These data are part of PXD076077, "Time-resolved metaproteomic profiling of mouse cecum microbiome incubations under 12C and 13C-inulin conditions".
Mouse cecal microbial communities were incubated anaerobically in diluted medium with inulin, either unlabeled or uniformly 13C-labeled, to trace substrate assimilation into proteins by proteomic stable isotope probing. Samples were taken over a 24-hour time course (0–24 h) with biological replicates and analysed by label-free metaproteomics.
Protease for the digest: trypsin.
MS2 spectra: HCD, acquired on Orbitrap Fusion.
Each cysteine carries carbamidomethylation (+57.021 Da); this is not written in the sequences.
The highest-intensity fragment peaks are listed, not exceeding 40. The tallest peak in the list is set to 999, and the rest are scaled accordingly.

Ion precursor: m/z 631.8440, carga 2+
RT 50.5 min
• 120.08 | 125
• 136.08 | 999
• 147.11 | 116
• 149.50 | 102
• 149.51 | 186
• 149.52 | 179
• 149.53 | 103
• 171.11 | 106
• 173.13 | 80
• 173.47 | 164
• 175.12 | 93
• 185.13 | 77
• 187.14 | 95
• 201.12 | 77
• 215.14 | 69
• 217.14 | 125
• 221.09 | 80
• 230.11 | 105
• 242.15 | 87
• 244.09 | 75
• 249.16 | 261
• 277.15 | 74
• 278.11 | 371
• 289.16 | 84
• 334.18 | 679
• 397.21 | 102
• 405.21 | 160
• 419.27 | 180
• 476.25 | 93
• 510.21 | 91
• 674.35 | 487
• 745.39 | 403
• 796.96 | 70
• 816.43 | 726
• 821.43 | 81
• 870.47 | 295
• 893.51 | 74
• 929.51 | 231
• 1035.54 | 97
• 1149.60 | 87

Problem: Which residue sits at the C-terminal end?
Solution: K = lysine.

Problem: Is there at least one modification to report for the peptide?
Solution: No, none to report.

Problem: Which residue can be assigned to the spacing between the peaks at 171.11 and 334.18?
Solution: Gap: 163.07 | Match: tyrosine (Y) | Residue mass: 163.06

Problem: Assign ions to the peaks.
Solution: imm Y at 136.08 | y1 at 147.11 | b2 at 171.11 | internal IA at 185.13 | internal GY at 221.09 | internal YI-CO at 249.16 | internal YI at 277.15 | b3 at 334.18 | internal PADI at 397.21 | internal GYIA at 405.21 | y6 at 674.35 | y7 at 745.39 | y8 at 816.43 | y9 at 929.51 | y11 at 1149.60

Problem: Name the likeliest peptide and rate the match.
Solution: LGYIAAPADIMK
Confidence: 99%

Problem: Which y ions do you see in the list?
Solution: y1, y6, y7, y8, y9 and y11.